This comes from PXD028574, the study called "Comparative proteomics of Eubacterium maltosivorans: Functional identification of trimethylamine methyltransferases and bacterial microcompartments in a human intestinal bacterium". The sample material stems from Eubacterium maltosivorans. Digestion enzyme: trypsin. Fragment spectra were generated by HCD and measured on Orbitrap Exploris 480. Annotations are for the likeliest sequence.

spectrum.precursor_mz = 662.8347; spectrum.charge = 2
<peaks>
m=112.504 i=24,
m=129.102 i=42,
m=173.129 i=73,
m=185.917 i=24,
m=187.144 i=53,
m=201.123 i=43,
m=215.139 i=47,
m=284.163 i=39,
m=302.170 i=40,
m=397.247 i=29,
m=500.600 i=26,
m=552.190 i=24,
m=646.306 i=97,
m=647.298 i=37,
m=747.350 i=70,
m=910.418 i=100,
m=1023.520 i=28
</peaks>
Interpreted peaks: 129.102 is y1-H2O+; 173.129 is a2+; 187.144 is int. LT-CO; 201.123 is b2+; 215.139 is int. LT; 284.163 is b3-H2O+; 302.170 is b3+; 397.247 is b4-H2O+; 646.306 is y6+; 747.350 is y7+; 910.418 is y8+
Best match: SLTIYTPDGETK, probability 0.90
PTMs: none
Chemical formula: C58H93N13O22
Theoretical neutral mass: 1323.6558 Da
Error: -0.7 ppm
Share of listed intensity explained: 80%
Bond coverage: 5 of 11
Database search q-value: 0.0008
Taxon: Eubacterium maltosivorans
Order taken from the database: S1-L2, P7-K12